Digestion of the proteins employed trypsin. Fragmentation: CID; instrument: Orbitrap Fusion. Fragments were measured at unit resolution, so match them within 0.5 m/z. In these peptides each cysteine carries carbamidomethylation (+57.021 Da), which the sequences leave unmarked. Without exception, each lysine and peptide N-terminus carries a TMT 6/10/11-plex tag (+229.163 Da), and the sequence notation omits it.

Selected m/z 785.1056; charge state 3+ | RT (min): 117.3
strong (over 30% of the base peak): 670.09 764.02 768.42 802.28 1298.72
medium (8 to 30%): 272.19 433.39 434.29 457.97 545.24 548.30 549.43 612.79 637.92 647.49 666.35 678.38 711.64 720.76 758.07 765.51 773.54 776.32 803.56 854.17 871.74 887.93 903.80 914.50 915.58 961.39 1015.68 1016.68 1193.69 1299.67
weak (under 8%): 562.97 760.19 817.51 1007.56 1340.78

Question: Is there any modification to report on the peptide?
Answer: Yes: oxidation on M4.

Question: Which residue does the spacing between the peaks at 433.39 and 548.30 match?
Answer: Subtraction gives 114.91, which matches the residue mass of aspartate (D) (115.03).

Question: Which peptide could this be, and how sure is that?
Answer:
- RFPM[Oxidation]VTFVDTPGLVDGK (0.99)

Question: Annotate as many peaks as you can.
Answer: 433.39 y2, 434.29 y2 iso1, 457.97 y7²⁺, 548.30 y3, 562.97 b7²⁺, 612.79 b8²⁺, 647.49 y4, 670.09 b9²⁺, 711.64 b10-H2O²⁺, 720.76 b10²⁺, 760.19 b11-H2O²⁺, 768.42 b11²⁺, 817.51 y6, 854.17 b13²⁺, 903.80 b14²⁺, 914.50 y7, 915.58 y7 iso1, 961.39 b15²⁺, 1015.68 y8, 1016.68 y8 iso1

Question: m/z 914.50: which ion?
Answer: The ion at m/z 914.50 is y7, corresponding to the last 7 residues (PGLVDGK), charge 1+.

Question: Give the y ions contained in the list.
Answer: y2, y3, y4, y6, y7 and y8.

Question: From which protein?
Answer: G domain-containing protein (PAPYR_382, A0ABQ8UYD6), residues 200 to 216.

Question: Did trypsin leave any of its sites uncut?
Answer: Cleavage did not occur after R1; the total is 1.